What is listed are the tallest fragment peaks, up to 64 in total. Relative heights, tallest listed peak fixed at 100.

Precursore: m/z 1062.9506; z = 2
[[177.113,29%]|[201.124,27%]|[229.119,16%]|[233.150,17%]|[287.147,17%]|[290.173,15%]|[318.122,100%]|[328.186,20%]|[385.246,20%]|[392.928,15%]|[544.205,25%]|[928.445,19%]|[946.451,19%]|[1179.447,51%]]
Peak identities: 201.124 = a2, 229.119 = b2, 233.150 = y2, 290.173 = y3, 328.186 = b3, 385.246 = y4-H2O, 544.205 = int. PEAMD, 928.445 = y9-H2O, 946.451 = y9, 1179.447 = b11
Shortlist: {"EVVTSEDGSDC(+57.02)PEAMDLGTL": "good"}
Modified residues: carbamidomethylation on C11 | Elemental formula: C85H137N21O38S2 | Theoretical neutral mass: 2123.8875 Da | Protein match: Fibrinogen alpha chain (FGA, P02671) | Residues: 481-500 | Specificity: one end was not made by the enzyme | Order not shown by the fragments: E1-V2, T4-C11, P12-L17, T19-L20

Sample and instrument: This sample is of Homo sapiens origin. Protease for the digest: trypsin. Tandem mass spectra were obtained by HCD.